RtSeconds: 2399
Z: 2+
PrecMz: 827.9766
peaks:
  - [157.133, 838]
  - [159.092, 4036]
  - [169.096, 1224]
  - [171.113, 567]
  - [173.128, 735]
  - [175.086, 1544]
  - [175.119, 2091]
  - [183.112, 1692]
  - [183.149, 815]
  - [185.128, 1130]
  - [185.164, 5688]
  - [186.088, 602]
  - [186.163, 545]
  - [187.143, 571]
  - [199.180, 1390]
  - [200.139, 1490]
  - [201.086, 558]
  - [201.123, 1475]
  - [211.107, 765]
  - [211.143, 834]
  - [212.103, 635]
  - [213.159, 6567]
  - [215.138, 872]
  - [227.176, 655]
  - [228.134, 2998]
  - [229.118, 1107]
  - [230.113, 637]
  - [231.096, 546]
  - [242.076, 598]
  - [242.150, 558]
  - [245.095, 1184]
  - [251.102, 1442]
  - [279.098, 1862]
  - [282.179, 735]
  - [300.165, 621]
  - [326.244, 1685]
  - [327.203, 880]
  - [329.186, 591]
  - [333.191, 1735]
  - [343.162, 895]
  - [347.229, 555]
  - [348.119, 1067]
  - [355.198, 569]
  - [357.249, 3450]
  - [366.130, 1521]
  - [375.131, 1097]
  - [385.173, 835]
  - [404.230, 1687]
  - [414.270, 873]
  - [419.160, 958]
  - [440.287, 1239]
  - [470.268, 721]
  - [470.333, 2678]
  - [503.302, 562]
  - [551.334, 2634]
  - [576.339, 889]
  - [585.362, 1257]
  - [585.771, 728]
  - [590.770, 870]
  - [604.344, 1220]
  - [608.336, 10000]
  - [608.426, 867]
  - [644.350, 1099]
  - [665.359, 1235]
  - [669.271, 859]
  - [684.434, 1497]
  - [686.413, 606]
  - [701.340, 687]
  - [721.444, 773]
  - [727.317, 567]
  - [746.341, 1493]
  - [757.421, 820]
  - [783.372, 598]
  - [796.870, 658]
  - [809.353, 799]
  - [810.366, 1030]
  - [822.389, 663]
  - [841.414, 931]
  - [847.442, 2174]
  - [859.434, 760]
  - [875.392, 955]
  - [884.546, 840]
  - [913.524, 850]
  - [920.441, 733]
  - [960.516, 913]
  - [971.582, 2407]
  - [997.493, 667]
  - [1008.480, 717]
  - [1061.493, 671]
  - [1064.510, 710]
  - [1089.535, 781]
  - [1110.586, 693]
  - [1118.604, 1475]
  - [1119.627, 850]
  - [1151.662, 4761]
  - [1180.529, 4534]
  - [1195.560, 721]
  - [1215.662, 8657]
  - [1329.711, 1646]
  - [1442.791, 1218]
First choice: LVLNPM(ox)SSLVDLPLK
Reliability: 0.99
Modifications: oxidation on M6 | Elemental formula: C75H131N17O22S | Error: +0.7 ppm | Explained intensity: 42% | Backbone bonds with an ion: 10 of 14 | Neutral mass: 1653.939 Da | Order not fixed by the main ion series: L1-V2, S8-L9, P13-K15
Matched peaks:
608.34,y11++
1215.66,y11+
213.16,b2+
185.16,a2+
1151.66,y11-CH4SO+
357.25,y3+
470.33,y4+
971.58,y9+
326.24,b3+
1329.71,y12+
684.43,y6+
1118.60,y10+
585.36,y5+
440.29,b4+
665.36,y12++
1442.79,y13+
419.16,internal PM(ox)SS
841.41,b8-NH3+
576.34,y11-CH4SO++
327.20,internal VLN
884.55,y8+

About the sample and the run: The sample was obtained from Nicotiana benthamiana. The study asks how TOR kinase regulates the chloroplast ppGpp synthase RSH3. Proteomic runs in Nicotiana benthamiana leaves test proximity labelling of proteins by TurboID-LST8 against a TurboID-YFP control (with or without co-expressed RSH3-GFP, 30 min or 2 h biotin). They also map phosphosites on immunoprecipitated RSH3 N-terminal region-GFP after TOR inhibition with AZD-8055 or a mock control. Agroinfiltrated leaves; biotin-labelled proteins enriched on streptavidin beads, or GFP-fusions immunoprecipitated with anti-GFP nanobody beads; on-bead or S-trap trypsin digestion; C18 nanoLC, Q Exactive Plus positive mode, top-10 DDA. Enzymatic digestion was performed using trypsin. Fragmentation technique: HCD.